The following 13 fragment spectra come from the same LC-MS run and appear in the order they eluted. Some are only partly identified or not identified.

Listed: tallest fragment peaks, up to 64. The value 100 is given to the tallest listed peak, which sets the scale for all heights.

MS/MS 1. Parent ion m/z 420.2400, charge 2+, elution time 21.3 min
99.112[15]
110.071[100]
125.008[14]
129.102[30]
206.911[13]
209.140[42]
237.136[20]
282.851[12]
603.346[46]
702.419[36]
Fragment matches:
603.346 y5
702.419 y6 +V
237.136 b2 +HV
209.140 a2
110.071 imm. H
Peptide: HVVESLR 65% / another sequence or form 35%

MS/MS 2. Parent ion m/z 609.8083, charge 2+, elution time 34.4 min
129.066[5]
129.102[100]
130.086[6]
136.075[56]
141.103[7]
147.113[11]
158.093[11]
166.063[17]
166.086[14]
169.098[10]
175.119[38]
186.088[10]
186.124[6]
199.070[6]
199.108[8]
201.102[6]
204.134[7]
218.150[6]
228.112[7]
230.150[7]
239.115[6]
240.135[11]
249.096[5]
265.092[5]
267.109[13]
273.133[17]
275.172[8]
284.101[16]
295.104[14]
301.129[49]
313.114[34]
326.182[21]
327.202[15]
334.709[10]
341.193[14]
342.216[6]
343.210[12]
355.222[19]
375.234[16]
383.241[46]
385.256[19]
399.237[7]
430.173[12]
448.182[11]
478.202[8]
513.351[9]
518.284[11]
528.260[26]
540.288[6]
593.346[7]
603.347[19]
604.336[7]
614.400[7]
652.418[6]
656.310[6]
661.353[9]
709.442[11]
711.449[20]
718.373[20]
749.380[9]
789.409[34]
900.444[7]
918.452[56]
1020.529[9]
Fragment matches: no assignments
Peptide: no reliable match

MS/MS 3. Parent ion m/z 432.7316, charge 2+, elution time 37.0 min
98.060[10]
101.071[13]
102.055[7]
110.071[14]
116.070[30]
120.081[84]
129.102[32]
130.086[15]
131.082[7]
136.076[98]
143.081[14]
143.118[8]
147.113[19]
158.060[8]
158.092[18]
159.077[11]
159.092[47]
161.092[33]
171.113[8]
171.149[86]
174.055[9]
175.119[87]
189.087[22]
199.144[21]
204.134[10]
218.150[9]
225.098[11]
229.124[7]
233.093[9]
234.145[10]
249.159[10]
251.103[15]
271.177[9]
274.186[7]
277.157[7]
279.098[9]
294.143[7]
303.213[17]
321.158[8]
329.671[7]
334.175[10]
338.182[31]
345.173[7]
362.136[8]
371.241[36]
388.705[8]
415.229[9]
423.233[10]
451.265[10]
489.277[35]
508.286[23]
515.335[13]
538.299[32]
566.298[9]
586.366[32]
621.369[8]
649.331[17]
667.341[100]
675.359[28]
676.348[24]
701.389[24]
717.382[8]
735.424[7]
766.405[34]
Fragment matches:
175.119 y1 +R
274.186 y2 +V
515.335 y5 +GLA
586.366 y6 +A
701.389 y7 +D
279.098 b2 +YD
158.092 y1-NH3
251.103 a2
136.076 imm. Y
Peptide: YDAGLAVR 80% / another sequence or form 20%

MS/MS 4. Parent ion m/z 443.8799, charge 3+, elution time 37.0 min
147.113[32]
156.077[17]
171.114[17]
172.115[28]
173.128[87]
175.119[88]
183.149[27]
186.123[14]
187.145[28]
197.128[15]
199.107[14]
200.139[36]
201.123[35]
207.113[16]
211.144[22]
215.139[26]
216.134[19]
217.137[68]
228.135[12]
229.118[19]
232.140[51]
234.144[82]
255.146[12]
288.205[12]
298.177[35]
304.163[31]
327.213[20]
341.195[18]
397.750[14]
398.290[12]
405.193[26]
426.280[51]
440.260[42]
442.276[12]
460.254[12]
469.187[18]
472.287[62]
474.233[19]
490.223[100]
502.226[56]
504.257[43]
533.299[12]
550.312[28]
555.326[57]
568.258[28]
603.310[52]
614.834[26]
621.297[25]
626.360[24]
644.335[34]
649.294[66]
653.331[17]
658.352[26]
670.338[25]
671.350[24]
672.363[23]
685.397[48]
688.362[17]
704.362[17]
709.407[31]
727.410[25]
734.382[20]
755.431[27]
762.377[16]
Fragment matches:
175.119 y1 +R
469.187 y3 +M[+15.9949]M[+15.9949]
568.258 y4 +V
502.226 b4
649.294 b5 +F
762.377 b6 +I
405.193 y3-CH4SO
504.257 y4-CH4SO
474.233 a4
621.297 a5
734.382 a6
Peptide: TRDEFIVM[+15.9949]M[+15.9949]R 55% / another sequence or form 45%
Looks chimeric with: RAVVEATLGEER (3+), giving y2 304.163, b3 327.213, b4 426.280, y4 490.223, b5 555.326, y5 603.310, b6 626.360, b7 727.410

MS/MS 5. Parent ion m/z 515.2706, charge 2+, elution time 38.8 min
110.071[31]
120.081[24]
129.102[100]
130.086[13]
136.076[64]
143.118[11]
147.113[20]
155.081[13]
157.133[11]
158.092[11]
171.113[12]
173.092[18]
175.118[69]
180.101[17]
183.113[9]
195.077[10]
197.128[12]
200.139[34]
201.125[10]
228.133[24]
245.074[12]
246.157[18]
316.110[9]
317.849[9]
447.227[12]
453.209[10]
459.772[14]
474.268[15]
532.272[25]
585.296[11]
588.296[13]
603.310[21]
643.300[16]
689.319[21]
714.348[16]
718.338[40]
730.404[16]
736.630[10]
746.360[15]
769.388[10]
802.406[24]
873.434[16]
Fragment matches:
175.118 y1 +R
246.157 y2 +A
474.268 y4 +DL
802.406 y7 +VND
228.133 b2 +NL
158.092 y1-NH3
200.139 a2
Peptide: NLVNDDLAR 65% / another sequence or form 35%

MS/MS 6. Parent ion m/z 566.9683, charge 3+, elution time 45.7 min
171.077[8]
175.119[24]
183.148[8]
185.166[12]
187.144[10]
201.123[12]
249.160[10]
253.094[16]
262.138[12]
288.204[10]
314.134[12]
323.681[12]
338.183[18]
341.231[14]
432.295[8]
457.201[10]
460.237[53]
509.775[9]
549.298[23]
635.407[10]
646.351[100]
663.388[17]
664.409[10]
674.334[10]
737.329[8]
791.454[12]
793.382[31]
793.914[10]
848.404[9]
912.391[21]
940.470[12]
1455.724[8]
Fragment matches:
175.119 y1 +R
549.298 y5
646.351 y6 +P
323.681 y6^2
341.231 b3 +IAR
663.388 b6 +PPQ
791.454 b7 +Q
Peptide: IARPPQQFDPATTTR 90%
Error: -1.1 ppm | Taxon: Cupriavidus metallidurans | Residues whose order the peaks leave open: I1-R3, P4-Q6, F8-D9, A11-T14

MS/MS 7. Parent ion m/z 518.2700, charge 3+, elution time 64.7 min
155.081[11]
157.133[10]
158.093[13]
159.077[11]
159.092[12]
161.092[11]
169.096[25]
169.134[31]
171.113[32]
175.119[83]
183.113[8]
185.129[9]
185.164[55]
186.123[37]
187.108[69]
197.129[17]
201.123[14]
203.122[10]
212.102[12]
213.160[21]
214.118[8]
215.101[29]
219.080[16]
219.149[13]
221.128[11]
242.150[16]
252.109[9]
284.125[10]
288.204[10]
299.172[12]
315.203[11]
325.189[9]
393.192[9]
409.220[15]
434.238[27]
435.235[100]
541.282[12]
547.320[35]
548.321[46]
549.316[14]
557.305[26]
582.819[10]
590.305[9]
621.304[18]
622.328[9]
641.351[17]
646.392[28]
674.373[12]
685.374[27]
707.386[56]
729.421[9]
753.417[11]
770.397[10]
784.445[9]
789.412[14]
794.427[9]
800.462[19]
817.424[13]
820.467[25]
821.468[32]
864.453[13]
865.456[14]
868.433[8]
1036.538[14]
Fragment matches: no assignments
Peptide: no peptide assigned

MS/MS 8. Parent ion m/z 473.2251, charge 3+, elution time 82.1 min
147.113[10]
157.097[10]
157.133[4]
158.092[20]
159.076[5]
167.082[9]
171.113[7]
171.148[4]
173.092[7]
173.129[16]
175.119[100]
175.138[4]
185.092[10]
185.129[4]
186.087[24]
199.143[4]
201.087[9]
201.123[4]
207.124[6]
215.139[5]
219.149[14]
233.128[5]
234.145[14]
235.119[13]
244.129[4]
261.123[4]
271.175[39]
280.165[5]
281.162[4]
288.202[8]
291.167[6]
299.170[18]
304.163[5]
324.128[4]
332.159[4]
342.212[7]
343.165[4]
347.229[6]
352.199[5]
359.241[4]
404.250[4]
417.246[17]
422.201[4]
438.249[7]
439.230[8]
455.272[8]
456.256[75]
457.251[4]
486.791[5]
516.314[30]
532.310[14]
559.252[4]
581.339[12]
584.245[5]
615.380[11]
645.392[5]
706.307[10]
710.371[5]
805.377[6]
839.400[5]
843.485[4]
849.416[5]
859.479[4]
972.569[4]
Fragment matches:
147.113 y1 +K
234.145 y2 +S
291.167 y3 +G
404.250 y4 +L
532.310 y6 +GA
645.392 y7 +I
Peptide: FC[+57.0215]AC[+57.0215]YAIGALGSK 85% / another sequence or form 15%
Error: +0.3 ppm | Taxon: Cupriavidus metallidurans | Residues whose order the peaks leave open: F1-A6, G8-A9
Looks chimeric with: ADDKFEVVVLER (3+), giving y1 175.119, y2 304.163, y3 417.246, y4 516.314, y5 615.380, b6 706.307, b7 805.377

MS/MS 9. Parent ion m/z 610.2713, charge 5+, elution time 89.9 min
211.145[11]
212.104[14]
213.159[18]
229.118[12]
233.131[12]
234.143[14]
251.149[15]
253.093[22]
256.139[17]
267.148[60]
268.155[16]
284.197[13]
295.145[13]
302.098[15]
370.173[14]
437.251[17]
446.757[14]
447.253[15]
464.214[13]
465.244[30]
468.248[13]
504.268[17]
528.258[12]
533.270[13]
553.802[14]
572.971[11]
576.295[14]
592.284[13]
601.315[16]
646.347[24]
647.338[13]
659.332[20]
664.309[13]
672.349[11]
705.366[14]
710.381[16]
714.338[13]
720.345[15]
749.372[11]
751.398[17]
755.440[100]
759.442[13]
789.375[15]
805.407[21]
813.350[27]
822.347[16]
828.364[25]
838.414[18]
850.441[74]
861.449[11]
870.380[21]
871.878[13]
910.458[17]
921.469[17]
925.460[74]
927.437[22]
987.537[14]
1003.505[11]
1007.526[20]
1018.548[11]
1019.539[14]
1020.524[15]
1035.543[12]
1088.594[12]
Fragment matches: no assignments
Peptide: no peptide assigned

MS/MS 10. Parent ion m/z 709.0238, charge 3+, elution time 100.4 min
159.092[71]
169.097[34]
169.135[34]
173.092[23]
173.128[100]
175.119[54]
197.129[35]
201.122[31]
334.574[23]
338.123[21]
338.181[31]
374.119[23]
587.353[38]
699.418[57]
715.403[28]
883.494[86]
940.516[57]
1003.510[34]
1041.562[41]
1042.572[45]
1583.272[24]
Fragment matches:
175.119 y1 +R
587.353 y5
715.403 y6 +Q
883.494 y8 +PA
940.516 y9 +G
1041.562 y10 +T
201.122 b2 +SI
173.128 a2
169.097 internal-PA
197.129 internal-PV
374.119 internal-DEE
159.092 imm. W
1042.572 y10 isotope
Peptide: SIDEEPVWQTGPAQAIVER 90%
Error: +0.4 ppm | Taxon: Cupriavidus metallidurans | Residues whose order the peaks leave open: S1-I2, D3-Q9, P12-A13, A15-E18

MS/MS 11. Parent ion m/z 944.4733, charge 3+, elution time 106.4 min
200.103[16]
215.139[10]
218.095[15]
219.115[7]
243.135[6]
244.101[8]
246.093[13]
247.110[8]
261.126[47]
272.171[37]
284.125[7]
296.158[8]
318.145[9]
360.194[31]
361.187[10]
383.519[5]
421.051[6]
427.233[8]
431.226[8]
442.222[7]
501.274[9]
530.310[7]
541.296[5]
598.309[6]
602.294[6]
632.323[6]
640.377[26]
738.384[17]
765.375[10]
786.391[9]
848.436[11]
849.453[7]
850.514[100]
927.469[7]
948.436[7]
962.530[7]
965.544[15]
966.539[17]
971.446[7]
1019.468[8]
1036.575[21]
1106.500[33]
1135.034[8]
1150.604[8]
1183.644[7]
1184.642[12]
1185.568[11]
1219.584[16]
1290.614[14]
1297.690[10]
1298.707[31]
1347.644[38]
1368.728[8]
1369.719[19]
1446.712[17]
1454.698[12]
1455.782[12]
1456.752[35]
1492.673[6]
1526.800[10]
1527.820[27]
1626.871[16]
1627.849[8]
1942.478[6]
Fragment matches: no assignments
Peptide: unknown
A peptide near this m/z would explain some peaks: IM[+15.9949]VASANFADPLPTAVPR (2+), giving b2 261.126, y2 272.171, b3 360.194, y6 640.377, y8 850.514, y9 965.544, y10 1036.575, y11 1183.644, y12 1297.690, y13 1368.728, y15 1526.800

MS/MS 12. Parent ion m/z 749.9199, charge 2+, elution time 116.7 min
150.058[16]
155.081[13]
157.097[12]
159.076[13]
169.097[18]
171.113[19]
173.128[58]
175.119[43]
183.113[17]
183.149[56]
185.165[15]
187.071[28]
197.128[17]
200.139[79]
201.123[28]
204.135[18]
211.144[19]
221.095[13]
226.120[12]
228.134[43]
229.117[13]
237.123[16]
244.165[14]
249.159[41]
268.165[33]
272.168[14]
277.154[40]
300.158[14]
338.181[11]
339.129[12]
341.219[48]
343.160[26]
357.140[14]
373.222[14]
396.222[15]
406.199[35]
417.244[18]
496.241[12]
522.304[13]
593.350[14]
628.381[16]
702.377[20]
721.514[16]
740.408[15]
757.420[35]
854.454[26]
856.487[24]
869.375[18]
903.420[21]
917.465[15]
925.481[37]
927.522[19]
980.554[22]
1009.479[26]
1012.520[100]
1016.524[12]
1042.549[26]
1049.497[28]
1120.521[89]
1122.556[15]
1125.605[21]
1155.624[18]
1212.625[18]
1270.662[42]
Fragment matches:
244.165 y2 +PK
341.219 y3 +P
980.554 y9
277.154 b2 +IY
406.199 b3 +E
249.159 a2
Peptide: IYEIPAVWSVPPK 40% / another sequence or form 60%
Looks chimeric with: NIDLDAVEAAITPR (2+), giving y1 175.119, b2 228.134, b3 343.160, y3 373.222, y6 628.381, y7 757.420, y8 856.487, y9 927.522, y10 1042.549, y12 1270.662

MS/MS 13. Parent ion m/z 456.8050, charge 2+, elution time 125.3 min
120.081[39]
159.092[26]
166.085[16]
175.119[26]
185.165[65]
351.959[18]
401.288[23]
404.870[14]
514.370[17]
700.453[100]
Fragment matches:
175.119 y1 +R
401.288 y3 +LL
514.370 y4 +I
700.453 y5 +W
185.165 a2
159.092 imm. W
Peptide: LVWILLR 90%
Error: -0.2 ppm | Taxon: Cupriavidus metallidurans | Residues whose order the peaks leave open: L1-V2

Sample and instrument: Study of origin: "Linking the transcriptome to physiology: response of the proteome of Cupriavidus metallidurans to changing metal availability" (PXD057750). Species of origin: Cupriavidus metallidurans CH34. Proteolysis was carried out with trypsin. Measured on Orbitrap Exploris 480 (HCD).